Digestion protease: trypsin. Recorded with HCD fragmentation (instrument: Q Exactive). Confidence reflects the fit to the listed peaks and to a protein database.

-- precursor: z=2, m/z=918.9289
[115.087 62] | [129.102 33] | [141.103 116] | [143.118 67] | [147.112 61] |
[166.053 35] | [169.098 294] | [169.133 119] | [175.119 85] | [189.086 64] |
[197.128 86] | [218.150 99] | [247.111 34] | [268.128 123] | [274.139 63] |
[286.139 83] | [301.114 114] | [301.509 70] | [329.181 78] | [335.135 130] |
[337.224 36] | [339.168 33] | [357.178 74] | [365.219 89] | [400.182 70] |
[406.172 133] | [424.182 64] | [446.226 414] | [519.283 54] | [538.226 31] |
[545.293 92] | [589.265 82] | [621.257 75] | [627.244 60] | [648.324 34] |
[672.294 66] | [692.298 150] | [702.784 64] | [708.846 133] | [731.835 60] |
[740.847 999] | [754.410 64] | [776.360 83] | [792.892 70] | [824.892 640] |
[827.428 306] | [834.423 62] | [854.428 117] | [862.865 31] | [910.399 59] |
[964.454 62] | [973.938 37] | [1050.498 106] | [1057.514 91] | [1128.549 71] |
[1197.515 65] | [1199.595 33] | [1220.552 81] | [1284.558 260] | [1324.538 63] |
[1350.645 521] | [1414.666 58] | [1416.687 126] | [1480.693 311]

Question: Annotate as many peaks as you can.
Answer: 147.11 (y1), 218.15 (y2), 519.28 (y5), 648.32 (y6), 834.42 (y8), 1050.50 (y10), 1197.52 (y11), 1284.56 (y12), 1480.69 (y14), 740.85 (y14++), 776.36 (y15++), 824.89 (y16++), 189.09 (b2), 286.14 (b3), 357.18 (b4), 129.10 (y1-H2O), 329.18 (y3-H2O), 1416.69 (y14-CH4SO), 708.85 (y14-CH4SO++), 731.84 (y14-H2O++), 792.89 (y16-CH4SO++), 268.13 (b3-H2O), 339.17 (b4-H2O), 910.40 (parent-NH3++), 141.10 (int(PA-CO)), 169.10 (int(PA)), 169.13 (int(PV-CO)), 197.13 (int(PV)), 365.22 (int(PAPV))

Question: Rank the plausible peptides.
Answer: STPAPVSM(ox)SESVETAEAK
Confidence in the match: firm, 99%

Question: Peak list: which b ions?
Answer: b2, b3 and b4.

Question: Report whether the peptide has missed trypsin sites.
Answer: Count: 0.

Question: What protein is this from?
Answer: Nucleoprotein TPR (TPR, A0A8V0ZIK0, Gallus gallus), residues 740 to 757.

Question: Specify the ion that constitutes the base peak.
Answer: The identity of the m/z 740.847 peak is y14++: the last 14 residues (PVSMSESVETAEAK), charge 2+.